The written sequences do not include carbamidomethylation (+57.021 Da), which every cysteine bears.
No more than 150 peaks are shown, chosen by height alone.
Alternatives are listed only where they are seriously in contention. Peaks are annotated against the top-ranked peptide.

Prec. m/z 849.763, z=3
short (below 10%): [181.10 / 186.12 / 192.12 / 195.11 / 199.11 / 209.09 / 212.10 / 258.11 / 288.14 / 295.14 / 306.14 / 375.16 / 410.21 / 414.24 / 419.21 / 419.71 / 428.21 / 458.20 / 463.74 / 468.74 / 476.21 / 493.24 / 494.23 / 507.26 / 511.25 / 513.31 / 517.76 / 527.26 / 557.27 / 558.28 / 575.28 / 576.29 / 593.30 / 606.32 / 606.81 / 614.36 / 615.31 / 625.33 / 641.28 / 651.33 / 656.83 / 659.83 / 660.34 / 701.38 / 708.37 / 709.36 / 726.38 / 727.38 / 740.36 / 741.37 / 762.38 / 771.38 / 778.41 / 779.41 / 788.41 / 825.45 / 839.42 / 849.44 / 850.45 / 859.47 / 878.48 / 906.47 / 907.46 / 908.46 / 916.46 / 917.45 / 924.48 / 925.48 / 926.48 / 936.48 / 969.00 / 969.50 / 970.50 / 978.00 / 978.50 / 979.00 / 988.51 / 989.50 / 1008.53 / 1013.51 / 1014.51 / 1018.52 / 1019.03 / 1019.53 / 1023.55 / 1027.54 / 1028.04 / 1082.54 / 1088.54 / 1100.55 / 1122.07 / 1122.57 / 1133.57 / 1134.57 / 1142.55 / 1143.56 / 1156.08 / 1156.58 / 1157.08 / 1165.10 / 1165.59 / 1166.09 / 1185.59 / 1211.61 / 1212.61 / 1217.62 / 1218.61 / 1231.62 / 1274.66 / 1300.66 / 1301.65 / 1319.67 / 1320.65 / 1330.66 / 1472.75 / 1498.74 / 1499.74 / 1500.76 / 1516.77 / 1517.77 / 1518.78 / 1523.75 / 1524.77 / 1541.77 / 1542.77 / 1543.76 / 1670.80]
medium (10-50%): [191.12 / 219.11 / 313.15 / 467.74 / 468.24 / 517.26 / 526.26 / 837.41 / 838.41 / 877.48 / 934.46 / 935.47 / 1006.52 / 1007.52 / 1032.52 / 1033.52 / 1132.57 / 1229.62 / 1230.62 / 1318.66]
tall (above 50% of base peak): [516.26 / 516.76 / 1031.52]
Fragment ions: int. TP-H2O 181.10 | int. GK 186.12 | a2 191.12 | a2+i 192.12 | int. PP 195.11 | int. TP 199.11 | int. PN 212.10 | b2 219.11 | b3-H2O 288.14 | int. PNT-H2O 295.14 | b3 306.14 | int. PNT 313.15 | b4-H2O 375.16 | y7-H2O^2 410.21 | y7^2 419.21 | y7^2+i 419.71 | y8^2 467.74 | y8^2+i 468.24 | y8^2+2i 468.74 | b5-H2O 476.21 | b5 494.23 | y9-H2O^2 507.26 | int. PNTPT 511.25 | y9^2 516.26 | y9^2+i 516.76 | y9^2+2i 517.26 | y9^2+3i 517.76 | y4 526.26 | y4+i 527.26 | b6-H2O 575.28 | b6-H2O+i 576.29 | b6 593.30 | y11^2 615.31 | y12-H2O^2 656.83 | b13^2 659.83 | b13^2+i 660.34 | b14^2 708.37 | y6 740.36 | y14-H2O^2 762.38 | y14^2 771.38 | b8 778.41 | b8+i 779.41 | y7 837.41 | y7+i 838.41 | y7+2i 839.42 | b9-H2O 859.47 | b9 877.48 | b9+i 878.48 | y8-H2O 916.46 | y8 934.46 | y8+i 935.47 | y8+2i 936.48 | y18-H2O^2 969.00 | y18-H2O^2+i 969.50 | y18^2 978.00 | y18^2+i 978.50 | y18^2+2i 979.00 | b10-H2O 988.51 | b10 1006.52 | b10+i 1007.52 | b10+2i 1008.53 | y9-H2O 1013.51 | y19-H2O^2 1018.52 | y19-H2O^2+i 1019.03 | y19-H2O^2+2i 1019.53 | y19^2 1027.54 | y19^2+i 1028.04 | y9 1031.52 | y9+i 1032.52 | y9+2i 1033.52 | y10 1132.57 | y10+i 1133.57 | y10+2i 1134.57 | y22-H2O^2 1156.08 | y22-H2O^2+i 1156.58 | y22-H2O^2+2i 1157.08 | y22^2 1165.10 | y22^2+i 1165.59 | y22^2+2i 1166.09 | y11-H2O 1211.61 | y11-H2O+i 1212.61 | b12 1217.62 | b12+i 1218.61 | y11 1229.62 | y11+i 1230.62 | y11+2i 1231.62 | b13-H2O 1300.66 | b13-H2O+i 1301.65 | b13 1318.66 | b13+i 1319.67 | y12 1330.66 | b15-H2O 1498.74 | b15-H2O+i 1499.74 | b15-H2O+2i 1500.76 | b15 1516.77 | b15+i 1517.77 | b15+2i 1518.78 | y14-H2O 1523.75 | y14 1541.77 | y14+i 1542.77 | y14+2i 1543.76 | y15 1670.80
Peptide call: AFSSTVGKVEPNTPTPPPVDRYTS
P(correct): 99%
Mods: none
Calculated monoisotopic mass: 2546.2653 Da
Intensity explained: 87%
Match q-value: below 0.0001
Protein's organism: Frankia alni
Order taken from the database: A1-F2, S4-T5, G7-K8, P11-N12, V19-D20, R21-S24

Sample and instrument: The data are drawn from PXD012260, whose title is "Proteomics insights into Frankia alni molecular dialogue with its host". The material is from Frankia alni ACN14a. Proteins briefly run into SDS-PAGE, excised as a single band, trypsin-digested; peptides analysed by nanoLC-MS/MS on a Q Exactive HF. The sample: strain: ACN14a. Peptides were produced with trypsin as the protease.